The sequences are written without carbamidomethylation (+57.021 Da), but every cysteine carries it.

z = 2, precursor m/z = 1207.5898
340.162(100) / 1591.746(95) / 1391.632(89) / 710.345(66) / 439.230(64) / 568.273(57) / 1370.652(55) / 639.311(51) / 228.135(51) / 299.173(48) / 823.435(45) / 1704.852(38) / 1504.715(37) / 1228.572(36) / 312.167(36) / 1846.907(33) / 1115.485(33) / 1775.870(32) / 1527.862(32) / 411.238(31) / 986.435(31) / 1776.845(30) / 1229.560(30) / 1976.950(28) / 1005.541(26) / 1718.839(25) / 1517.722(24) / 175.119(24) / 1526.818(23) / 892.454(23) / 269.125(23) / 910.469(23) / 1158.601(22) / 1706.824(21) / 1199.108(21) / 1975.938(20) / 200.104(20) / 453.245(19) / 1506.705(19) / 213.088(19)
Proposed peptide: PGGGAVEAALSIYLENYATSMGSR (confidence 0.99)
PTMs: none; Molecular formula: C104H164N28O36S; Monoisotopic mass: 2413.1584 Da; Error: +2.8 ppm; Observed mass: 2413.165 Da; Order not shown by the fragments: P1-G4, N16-S23
Peak identities: {"b5": 340.162, "y14": 1591.746, "y12": 1391.632, "b9": 710.345, "b6": 439.230, "b7": 568.273, "b8": 639.311, "internal GAV": 228.135, "b10": 823.435, "y13": 1504.715, "y11": 1228.572, "a5": 312.167, "y17": 1846.907, "y10": 1115.485, "y16": 1775.870, "a6": 411.238, "y9": 986.435, "y18 isotope": 1976.950, "b12-H2O": 1005.541, "y1": 175.119, "b11-H2O": 892.454, "b4": 269.125, "b11": 910.469, "y18": 1975.938}

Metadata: The sample derives from Homo sapiens. Ions fragmented via HCD.